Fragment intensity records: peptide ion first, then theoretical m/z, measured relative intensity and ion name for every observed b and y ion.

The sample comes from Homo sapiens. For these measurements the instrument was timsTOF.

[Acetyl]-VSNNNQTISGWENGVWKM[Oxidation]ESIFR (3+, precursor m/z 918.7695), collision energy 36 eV
322.187 -- 0.834 "y2"
343.161 -- 0.263 "b3"
435.271 -- 1.000 "y3"
522.303 -- 0.349 "y4"
571.247 -- 0.406 "b5"
877.920 -- 0.406 "y14++"
913.437 -- 0.590 "b8"
977.978 -- 0.428 "y16++"
978.964 -- 0.381 "b17++"
1000.469 -- 0.234 "b9"
1160.519 -- 0.673 "b20++"
1217.061 -- 0.392 "b21++"
1263.595 -- 0.295 "y21++"
1290.595 -- 0.450 "b22++"

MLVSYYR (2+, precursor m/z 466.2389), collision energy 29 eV
245.132 -- 0.146 "b2"
338.182 -- 0.171 "y2"
501.246 -- 0.113 "y3"
588.278 -- 0.154 "y4"
594.296 -- 0.097 "b5"
687.346 -- 1.000 "y5"
800.430 -- 0.272 "y6"

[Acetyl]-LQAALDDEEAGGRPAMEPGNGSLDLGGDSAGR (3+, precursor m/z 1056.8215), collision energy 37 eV
284.160 -- 0.456 "b2"
355.198 -- 0.391 "b3"
426.235 -- 0.687 "b4"
539.319 -- 0.473 "b5"
562.258 -- 0.521 "y6"
619.279 -- 0.704 "y7"
654.346 -- 0.284 "b6"
684.823 -- 0.592 "b13++"
686.826 -- 0.728 "y15++"
732.363 -- 0.668 "y8"
768.868 -- 0.615 "b15++"
769.373 -- 0.444 "b7"
834.388 -- 0.331 "b16++"
900.913 -- 1.000 "y19++"
1007.474 -- 0.574 "y21++"
1027.458 -- 0.260 "b9"
1035.985 -- 0.308 "y22++"
1047.506 -- 0.296 "y11"
1071.503 -- 0.361 "y23++"
1136.025 -- 0.337 "y24++"
1200.546 -- 0.556 "y25++"
1212.538 -- 0.260 "b12"
1219.050 -- 0.456 "b24++"
1258.059 -- 0.408 "y26++"
1315.573 -- 0.438 "y27++"
1368.639 -- 0.337 "b13"
1372.115 -- 0.391 "y28++"
1372.645 -- 0.580 "y15"
1443.152 -- 0.414 "y30++"
1501.688 -- 0.148 "y16"

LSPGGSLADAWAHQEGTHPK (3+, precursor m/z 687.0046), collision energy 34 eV
244.166 -- 0.918 "y2"
412.219 -- 0.285 "b5"
467.230 -- 0.870 "y8++"
482.272 -- 0.602 "y4"
499.251 -- 0.406 "b6"
539.294 -- 0.447 "y5"
595.789 -- 0.870 "y10++"
631.307 -- 0.382 "y11++"
632.309 -- 0.813 "b13++"
668.336 -- 0.610 "y6"
688.821 -- 0.691 "y12++"
724.339 -- 0.780 "y13++"
780.881 -- 0.187 "y14++"
796.395 -- 0.325 "y7"
798.399 -- 0.740 "b9"
824.397 -- 0.911 "y15++"
839.895 -- 0.837 "b17++"
852.908 -- 0.480 "y16++"
869.436 -- 0.870 "b10"
881.419 -- 0.813 "y17++"
929.945 -- 0.935 "y18++"
933.454 -- 0.870 "y8"
973.461 -- 1.000 "y19++"
1004.491 -- 0.471 "y9"
1190.570 -- 0.317 "y10"

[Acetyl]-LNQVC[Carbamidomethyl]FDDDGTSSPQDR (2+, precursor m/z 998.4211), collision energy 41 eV
398.203 -- 0.549 "b3"
497.272 -- 0.885 "b4"
515.257 -- 1.000 "y4"
602.289 -- 0.460 "y5"
657.302 -- 0.628 "b5"
689.321 -- 0.354 "y6"
804.371 -- 0.372 "b6"
919.398 -- 0.363 "b7"
1192.471 -- 0.442 "y11"
1499.570 -- 0.372 "y13"
1598.639 -- 0.478 "y14"

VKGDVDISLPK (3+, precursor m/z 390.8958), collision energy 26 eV
244.166 -- 0.420 "y2"
357.250 -- 1.000 "y3"
400.219 -- 0.347 "b4"
444.282 -- 0.482 "y4"
464.261 -- 0.392 "b9++"
499.287 -- 0.159 "b5"
557.366 -- 0.269 "y5"
614.314 -- 0.510 "b6"
672.393 -- 0.384 "y6"
727.398 -- 0.180 "b7"
943.509 -- 0.384 "y9"

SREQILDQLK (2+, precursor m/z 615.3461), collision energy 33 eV
388.255 -- 0.370 "y3"
501.242 -- 0.680 "b4"
503.282 -- 0.710 "y4"
614.326 -- 0.790 "b5"
616.366 -- 1.000 "y5"
727.410 -- 0.600 "b6"
729.451 -- 0.790 "y6"
842.437 -- 0.610 "b7"
970.495 -- 0.630 "b8"
986.552 -- 0.860 "y8"
1083.579 -- 0.880 "b9"

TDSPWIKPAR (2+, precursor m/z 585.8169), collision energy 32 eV
246.156 -- 0.378 "y2"
304.114 -- 0.441 "b3"
343.209 -- 0.936 "y3"
401.167 -- 0.362 "b4"
471.304 -- 0.255 "y4"
584.388 -- 1.000 "y5"
587.246 -- 0.495 "b5"
700.330 -- 0.441 "b6"
770.467 -- 0.319 "y6"
828.425 -- 0.447 "b7"
867.520 -- 0.399 "y7"
954.552 -- 0.218 "y8"

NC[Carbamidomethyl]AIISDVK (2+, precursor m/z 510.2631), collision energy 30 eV
246.181 -- 0.373 "y2"
275.081 -- 0.427 "b2"
346.118 -- 0.528 "b3"
361.208 -- 0.116 "y3"
448.240 -- 0.385 "y4"
459.202 -- 0.221 "b4"
561.324 -- 0.263 "y5"
572.286 -- 0.218 "b5"
674.408 -- 1.000 "y6"
745.445 -- 0.976 "y7"
905.476 -- 0.227 "y8"

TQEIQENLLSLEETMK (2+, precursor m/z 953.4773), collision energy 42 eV
230.114 -- 0.358 "b2"
278.153 -- 0.346 "y2"
359.156 -- 1.000 "b3"
379.201 -- 0.174 "y3"
472.240 -- 0.919 "b4"
508.244 -- 0.159 "y4"
600.299 -- 0.243 "b5"
637.286 -- 0.399 "y5"
729.341 -- 0.408 "b6"
750.370 -- 0.171 "y6"
837.402 -- 0.501 "y7"
843.384 -- 0.234 "b7"
950.486 -- 0.580 "y8"
956.468 -- 0.548 "b8"
1063.570 -- 0.137 "y9"
1069.552 -- 0.296 "b9"
1156.584 -- 0.240 "b10"
1177.613 -- 0.287 "y10"
1269.668 -- 0.162 "b11"
1306.656 -- 0.393 "y11"
1398.711 -- 0.218 "b12"
1434.714 -- 0.181 "y12"
1547.799 -- 0.115 "y13"
1676.841 -- 0.227 "y14"

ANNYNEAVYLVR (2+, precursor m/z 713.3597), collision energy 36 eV
274.187 -- 0.105 "y2"
300.130 -- 0.300 "b3"
387.271 -- 0.261 "y3"
463.194 -- 0.129 "b4"
550.335 -- 0.964 "y4"
577.237 -- 0.159 "b5"
649.403 -- 0.072 "y5"
706.279 -- 0.222 "b6"
720.440 -- 0.789 "y6"
777.316 -- 0.116 "b7"
849.483 -- 1.000 "y7"
876.385 -- 0.068 "b8"
963.526 -- 0.883 "y8"
1039.448 -- 0.109 "b9"
1126.589 -- 0.360 "y9"
1152.532 -- 0.082 "b10"
1240.632 -- 0.094 "y10"

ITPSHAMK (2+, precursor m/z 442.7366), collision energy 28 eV
349.190 -- 0.368 "y3"
486.249 -- 0.438 "y4"
573.281 -- 0.388 "y5"
670.334 -- 1.000 "y6"
738.360 -- 0.285 "b7"
771.382 -- 0.194 "y7"

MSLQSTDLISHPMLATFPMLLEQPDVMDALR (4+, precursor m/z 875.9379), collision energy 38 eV
700.366 -- 0.631 "y12++"
819.403 -- 0.513 "y7"
876.413 -- 1.000 "b8"
916.456 -- 0.496 "y8"
1030.531 -- 0.504 "y18++"
1051.510 -- 0.671 "b19++"
1076.529 -- 0.386 "b10"
1108.052 -- 0.360 "b20++"
1213.588 -- 0.268 "b11"
1627.818 -- 0.136 "y14"

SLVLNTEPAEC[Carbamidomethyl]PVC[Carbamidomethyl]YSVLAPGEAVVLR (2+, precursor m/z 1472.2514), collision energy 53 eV
387.271 -- 0.816 "y3"
557.377 -- 0.483 "y5"
628.366 -- 0.586 "b6"
757.409 -- 1.000 "b7"
840.494 -- 0.552 "y8"
911.531 -- 0.379 "y9"
1024.615 -- 0.931 "y10"
1054.542 -- 0.736 "b10"